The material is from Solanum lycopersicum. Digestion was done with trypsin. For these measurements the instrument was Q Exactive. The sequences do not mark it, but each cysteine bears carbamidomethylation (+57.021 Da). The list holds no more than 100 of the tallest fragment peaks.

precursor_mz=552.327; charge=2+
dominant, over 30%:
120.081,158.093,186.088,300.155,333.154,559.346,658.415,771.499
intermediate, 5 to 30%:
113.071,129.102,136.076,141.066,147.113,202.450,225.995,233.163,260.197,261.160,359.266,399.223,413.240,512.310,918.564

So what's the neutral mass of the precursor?
Neutral mass: 1102.639 Da; formula: (m/z − 1.00728) × 2.

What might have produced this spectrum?
NAFLVAEVLK, 0.99

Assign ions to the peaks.
120.081 -> imm F | 129.102 -> y1-H2O | 147.113 -> y1 | 158.093 -> a2 | 186.088 -> b2 | 233.163 -> internal FL-CO | 260.197 -> y2 | 261.160 -> internal FL | 300.155 -> internal VAE | 333.154 -> b3 | 359.266 -> y3 | 399.223 -> internal VAEV | 413.240 -> internal LVAE | 559.346 -> y5 | 658.415 -> y6 | 771.499 -> y7 | 918.564 -> y8

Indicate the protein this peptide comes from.
Glycosyltransferase N-terminal domain-containing protein (A0A3Q7HCG1), residues 377 to 386.

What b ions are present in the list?
b2 and b3.

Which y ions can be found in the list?
y1, y2, y3, y5, y6, y7 and y8.

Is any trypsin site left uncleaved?
Count: 0.